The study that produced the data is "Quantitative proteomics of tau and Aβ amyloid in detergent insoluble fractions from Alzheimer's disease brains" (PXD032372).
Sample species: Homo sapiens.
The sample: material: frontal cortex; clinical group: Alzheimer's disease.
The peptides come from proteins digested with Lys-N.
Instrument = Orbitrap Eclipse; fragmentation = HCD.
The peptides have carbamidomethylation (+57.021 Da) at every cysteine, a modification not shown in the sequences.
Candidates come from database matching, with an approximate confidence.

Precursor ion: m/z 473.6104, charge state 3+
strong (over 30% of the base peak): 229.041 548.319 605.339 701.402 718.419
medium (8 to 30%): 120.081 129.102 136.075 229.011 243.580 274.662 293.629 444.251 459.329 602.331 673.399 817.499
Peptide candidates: {"KLLSCVLGPRLY": "90%"}
Elemental formula: C65H111N17O16S
Backbone bonds with an ion: 4 of 11
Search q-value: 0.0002
Protein: Phosphatidylserine lipase ABHD16A (ABHD16A, O95870)
Location: 3-14
Species: Homo sapiens
Measured neutral mass: 1417.809 Da
Order not shown by the fragments: K1-C5, P9-Y12
Ions assigned:
immonium Y: 136.075
y4(2+): 274.662
y4: 548.319
b5: 602.331
y5: 605.339
b6: 701.402
y6: 718.419
y7: 817.499